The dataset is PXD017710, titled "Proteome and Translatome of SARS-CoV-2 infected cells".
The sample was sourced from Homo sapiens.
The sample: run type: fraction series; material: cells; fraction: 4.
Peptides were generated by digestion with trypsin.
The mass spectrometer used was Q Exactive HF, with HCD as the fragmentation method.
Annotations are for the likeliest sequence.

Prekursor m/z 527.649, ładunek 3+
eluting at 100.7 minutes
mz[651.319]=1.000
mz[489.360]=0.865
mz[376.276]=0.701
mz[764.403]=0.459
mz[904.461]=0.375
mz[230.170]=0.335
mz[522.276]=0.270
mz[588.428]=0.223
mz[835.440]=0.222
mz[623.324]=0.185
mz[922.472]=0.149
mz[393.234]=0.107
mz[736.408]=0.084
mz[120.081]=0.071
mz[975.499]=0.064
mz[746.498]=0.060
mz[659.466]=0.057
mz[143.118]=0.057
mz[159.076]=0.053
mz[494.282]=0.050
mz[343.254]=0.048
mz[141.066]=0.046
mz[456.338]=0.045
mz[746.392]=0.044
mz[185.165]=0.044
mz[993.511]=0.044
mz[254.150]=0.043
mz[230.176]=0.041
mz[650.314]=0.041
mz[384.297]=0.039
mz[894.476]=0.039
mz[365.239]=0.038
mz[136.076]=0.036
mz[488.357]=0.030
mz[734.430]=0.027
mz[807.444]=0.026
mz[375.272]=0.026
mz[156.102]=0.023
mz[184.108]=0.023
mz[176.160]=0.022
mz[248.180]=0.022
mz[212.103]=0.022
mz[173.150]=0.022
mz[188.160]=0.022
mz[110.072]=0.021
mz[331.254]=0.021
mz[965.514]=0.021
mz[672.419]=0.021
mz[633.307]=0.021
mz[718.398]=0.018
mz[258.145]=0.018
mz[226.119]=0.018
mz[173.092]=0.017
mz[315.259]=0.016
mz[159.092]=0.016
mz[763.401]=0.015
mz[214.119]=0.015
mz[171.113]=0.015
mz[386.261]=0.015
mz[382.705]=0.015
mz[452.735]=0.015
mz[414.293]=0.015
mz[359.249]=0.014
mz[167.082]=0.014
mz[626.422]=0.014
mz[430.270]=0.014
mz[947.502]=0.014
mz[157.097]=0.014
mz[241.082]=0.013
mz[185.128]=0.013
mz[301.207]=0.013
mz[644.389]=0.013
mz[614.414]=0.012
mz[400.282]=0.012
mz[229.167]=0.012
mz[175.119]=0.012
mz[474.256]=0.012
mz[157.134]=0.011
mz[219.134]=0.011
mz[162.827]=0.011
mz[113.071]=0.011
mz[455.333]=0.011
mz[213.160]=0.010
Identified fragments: y1 +K(tmt) 376.276 | y2 +L 489.360 | y3 +V 588.428 | y4 +A 659.466 | y5 +S 746.498 | b1 +(tmt)-Y 393.234 | b2 +E 522.276 | b3 +E 651.319 | b4 +L 764.403 | b5 +A 835.440 | b6 +S 922.472 | b7 +A 993.511 | y1-17 359.249 | b3-18 633.307 | b4-18 746.392 | b6-18 904.461 | b7-18 975.499 | a1 365.239 | a2 494.282 | a3 623.324 | a4 736.408 | a5 807.444 | a6 894.476 | a7 965.514 | int. AS-18 141.066 | int. AV-28 143.118 | int. LA-28 157.134 | int. AS 159.076 | int. AV 171.113 | int. LA 185.128 | int. VL-28 185.165 | int. VL 213.160 | int. SAV 258.145 | imm. Y 136.076 | tag ion 230.170
Sequences that fit:
#1 (tmt)-YEELASAVLK(tmt): very high, 99%
Chemical formula: C67[13C]8H123N13[15N]2O21
Calculated monoisotopic mass: 1579.9227 Da
Explained intensity: 85%
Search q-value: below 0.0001
Protein match: UDP-glucuronosyltransferase 1A6 (UGT1A6, P19224)
Position in protein: 229-238
Protein's organism: Homo sapiens
Neutral mass: 1579.925 Da
Order taken from the database: none